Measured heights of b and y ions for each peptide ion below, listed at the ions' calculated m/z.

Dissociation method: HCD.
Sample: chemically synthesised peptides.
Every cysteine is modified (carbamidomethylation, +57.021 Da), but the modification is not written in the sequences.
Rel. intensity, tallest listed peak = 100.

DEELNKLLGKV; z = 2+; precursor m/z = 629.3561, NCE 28
118.09 4 y1
245.08 100 b2
246.18 28 y2
303.20 71 y3
374.12 91 b3
416.29 33 y4
442.80 9 y8++
487.20 21 b4
507.32 49 y9++
529.37 22 y5
570.82 13 b10++
571.84 36 y10++
601.25 16 b5
657.47 19 y6
729.34 14 b6
771.51 61 y7
842.43 47 b7
884.59 49 y8
955.51 78 b8
1012.53 26 b9
1013.64 36 y9
1140.63 4 b10

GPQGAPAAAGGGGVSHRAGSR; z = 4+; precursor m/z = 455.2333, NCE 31
155.08 2 b2
175.12 1 y1
283.14 3 b3
309.50 2 y9+++
328.51 3 y10+++
340.16 1 b4
342.19 1 y6++
347.52 8 y11+++
366.52 12 y12+++
385.70 6 y7++
390.20 5 y13+++
411.20 8 b5
435.24 3 y8++
463.75 5 y9++
469.91 6 y16+++
492.26 13 y10++
508.25 2 b6
520.77 31 y11++
549.28 100 y12++
579.29 19 b7
584.80 37 y13++
620.32 11 y14++
650.33 19 b8
655.84 5 y15++
704.36 3 y16++

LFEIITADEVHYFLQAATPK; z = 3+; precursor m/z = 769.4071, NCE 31
147.11 20 y1
244.17 81 y2
261.16 84 b2
345.21 17 y3
390.20 88 b3
503.29 27 b4
615.35 13 y6
795.40 20 y14++
845.93 40 y15++
846.44 100 b14++
875.50 12 y8
902.47 45 y16++
903.48 55 b8
910.47 10 b15++
945.99 17 b16++
959.01 26 y17++
1023.53 31 y18++
1038.56 20 y9
1175.62 21 y10

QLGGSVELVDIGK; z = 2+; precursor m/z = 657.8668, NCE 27
147.11 8 y1
204.13 57 y2
242.15 42 b2
299.17 7 b3
317.22 40 y3
356.19 3 b4
432.25 62 y4
436.76 3 y8++
443.22 3 b5
480.27 5 y9++
508.78 1 y10++
531.31 33 y5
537.30 2 y11++
542.29 2 b6
593.84 4 y12++
644.40 48 y6
671.34 2 b7
773.44 86 y7
784.42 1 b8
872.51 38 y8
883.49 1 b9
959.54 17 y9
998.52 3 b10
1016.56 14 y10
1073.58 100 y11
1111.60 1 b11
1168.62 1 b12
1186.67 7 y12

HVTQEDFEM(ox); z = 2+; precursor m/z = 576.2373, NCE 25
166.05 100 y1
237.13 10 b2
295.10 17 y2
338.18 3 b3
355.66 3 b6++
429.19 2 b7++
442.16 6 y3
466.24 6 b4
493.71 1 b8++
557.19 2 y4
595.28 13 b5
686.23 1 y5
710.31 35 b6
857.38 48 b7
986.42 82 b8

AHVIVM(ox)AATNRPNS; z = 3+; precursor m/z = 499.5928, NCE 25
106.05 6 y1
209.10 18 b2
260.67 1 b5++
308.17 12 b3
317.15 6 y3
334.18 70 b6++
344.67 7 y6++
369.70 42 b7++
380.19 3 y7++
405.22 11 b8++
421.26 13 b4
455.74 8 b9++
473.25 7 y4
489.23 4 y9++
520.32 39 b5
587.29 26 y5
590.82 5 b11++
639.34 2 b12++
667.36 24 b6
688.34 100 y6
696.36 4 b13++
738.40 33 b7
759.37 20 y7
809.43 4 b8
830.41 19 y8